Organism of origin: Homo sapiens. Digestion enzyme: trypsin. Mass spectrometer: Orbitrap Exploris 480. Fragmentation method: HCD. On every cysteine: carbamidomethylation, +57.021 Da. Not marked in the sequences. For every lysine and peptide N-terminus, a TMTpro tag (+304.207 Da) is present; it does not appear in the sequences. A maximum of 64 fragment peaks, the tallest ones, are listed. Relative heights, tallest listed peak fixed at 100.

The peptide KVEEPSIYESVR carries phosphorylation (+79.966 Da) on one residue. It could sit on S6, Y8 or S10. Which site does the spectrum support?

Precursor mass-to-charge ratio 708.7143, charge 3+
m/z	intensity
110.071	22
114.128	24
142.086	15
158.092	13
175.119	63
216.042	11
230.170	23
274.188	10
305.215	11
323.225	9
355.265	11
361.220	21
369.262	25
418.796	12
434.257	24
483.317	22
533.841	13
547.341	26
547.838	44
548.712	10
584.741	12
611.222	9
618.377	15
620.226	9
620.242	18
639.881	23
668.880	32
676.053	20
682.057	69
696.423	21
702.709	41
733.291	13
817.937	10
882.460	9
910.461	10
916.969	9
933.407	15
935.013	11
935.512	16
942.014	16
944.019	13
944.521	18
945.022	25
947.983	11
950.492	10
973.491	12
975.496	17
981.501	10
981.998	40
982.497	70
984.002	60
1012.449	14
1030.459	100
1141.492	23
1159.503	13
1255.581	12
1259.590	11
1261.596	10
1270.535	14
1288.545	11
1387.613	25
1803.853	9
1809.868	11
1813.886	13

The answer is Y8, corresponding to KVEEPSIY(ph)ESVR. Checked against b6 2+ at 639.881, b7 2+ at 696.423 and y5 at 733.291: Y8 fits, no fit for S6. On the basis of y3 at 361.220, b8 2+ at 817.937 and b9 2+ at 882.460, the site that fits is Y8, not S10.

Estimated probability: 0.99
Peak assignments: y1 +R (175.119) | y2 +V (274.188) | y3 +S (361.220) | y5 +Y(ph)E (733.291) | y7 +SI (933.407) | y8 +P (1030.459) | y9 +E (1159.503) | y10 +E (1288.545) | y11 +V (1387.613) | b1 2+ +K (369.262) | b2 2+ +V (418.796) | b3 2+ +E (483.317) | b4 2+ +E (547.838) | b6 2+ +PS (639.881) | b7 2+ +I (696.423) | b8 2+ +Y(ph) (817.937) | b9 2+ +E (882.460) | y1-NH3 (158.092) | y8-H2O (1012.449) | y9-H2O (1141.492) | y10-H2O (1270.535) | b10-H2O 2+ (916.969) | p-H3PO4 3+ (676.053) | p-H2O 3+ (702.709) | imm. Y(ph) (216.042) | whole tag (305.215)